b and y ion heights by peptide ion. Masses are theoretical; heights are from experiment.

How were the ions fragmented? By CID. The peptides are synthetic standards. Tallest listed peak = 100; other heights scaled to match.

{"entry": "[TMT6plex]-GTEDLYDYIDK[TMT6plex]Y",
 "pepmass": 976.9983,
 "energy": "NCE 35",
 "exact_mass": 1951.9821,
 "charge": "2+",
 "x": [388.239,517.282,539.339,632.309,654.366,745.393,767.450,886.461,908.456,930.513,1023.483,1045.540,1186.547,1208.604,1299.631,1321.688,1414.658,1436.715,1565.757,1666.805],
 "I": [3,12,95,85,14,17,10,34,14,76,100,19,16,18,14,59,91,11,3,2],
 "label": ["b2","b3","y2","b4","y3","b5","y4","b11(2+)","b6","y5","b7","y6","b8","y7","b9","y8","b10","y9","y10","y11"]}

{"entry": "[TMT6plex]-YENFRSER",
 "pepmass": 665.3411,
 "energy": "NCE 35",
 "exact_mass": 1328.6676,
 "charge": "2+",
 "x": [304.162,391.194,393.234,404.707,469.228,470.248,513.764,522.276,547.295,578.285,636.319,694.363,783.387,808.406,937.449,939.489,1026.521,1155.563],
 "I": [4,9,11,2,2,7,9,33,4,100,20,2,4,22,2,11,7,84],
 "label": ["y2","y3","b1","y6(2+)","y7(2+)","b5(2+)","b6(2+)","b2","y4","b7(2+)","b3","y5","b4","y6","y7","b5","b6","b7"]}

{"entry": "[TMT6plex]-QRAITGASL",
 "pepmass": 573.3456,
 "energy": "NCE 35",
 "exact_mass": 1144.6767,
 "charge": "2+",
 "x": [219.134,349.729,358.229,400.253,428.764,448.240,464.282,507.798,514.330,585.367,698.451,788.462,799.499,856.520,927.557,1014.589],
 "I": [11,7,4,7,16,4,33,100,7,2,11,7,4,7,22,4],
 "label": ["y2","b4(2+)","b1","b5(2+)","b6(2+)","y5","b7(2+)","b8(2+)","b2","b3","b4","y8","b5","b6","b7","b8"]}

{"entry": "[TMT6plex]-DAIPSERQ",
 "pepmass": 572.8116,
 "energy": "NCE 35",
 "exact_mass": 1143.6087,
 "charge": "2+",
 "x": [303.178,345.197,416.234,432.220,499.777,519.252,529.318,616.305,626.371,713.403,729.389,800.426,842.446],
 "I": [22,27,31,2,66,5,100,50,2,7,11,34,35],
 "label": ["y2","b1","b2","y3","b7(2+)","y4","b3","y5","b4","b5","y6","y7","b6"]}

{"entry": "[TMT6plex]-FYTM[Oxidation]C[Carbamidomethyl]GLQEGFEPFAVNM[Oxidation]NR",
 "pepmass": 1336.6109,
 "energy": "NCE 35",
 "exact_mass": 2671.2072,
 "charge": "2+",
 "x": [540.302,641.350,649.309,720.346,948.416,964.467,1005.437,1093.510,1118.521,1148.495,1240.578,1246.580,1297.599,1375.622,1426.642,1579.712,1708.755],
 "I": [14,14,14,14,14,100,14,29,29,14,43,29,100,43,14,29,71],
 "label": ["b2","b3","y5","y6","b5","y8","b6","y9","b7","y19(2+)","y10","b8","y11","b9","y12","b11","b12"]}

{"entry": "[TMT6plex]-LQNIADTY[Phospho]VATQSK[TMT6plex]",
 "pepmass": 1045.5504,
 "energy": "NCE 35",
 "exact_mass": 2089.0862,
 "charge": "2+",
 "x": [343.254,376.276,463.308,471.313,585.356,591.366,603.802,692.414,696.834,698.440,763.451,769.477,862.520,874.427,884.504,985.552,1105.549,1206.597,1228.581,1321.624,1327.650,1392.661,1398.687,1499.734,1505.745,1619.788,1627.793,1714.825,1747.847],
 "I": [8,15,13,14,30,11,1,14,6,41,21,31,14,3,100,13,7,60,6,24,11,33,11,1,7,10,7,3,1],
 "label": ["b1","y1","y2","b2","b3","y3","y8(2+)","y4","y10(2+)","b4","y5","b5","y6","y13(2+)","b6","b7","y7","y8","b8","y9","b9","y10","b10","b11","y11","y12","b12","b13","y13"]}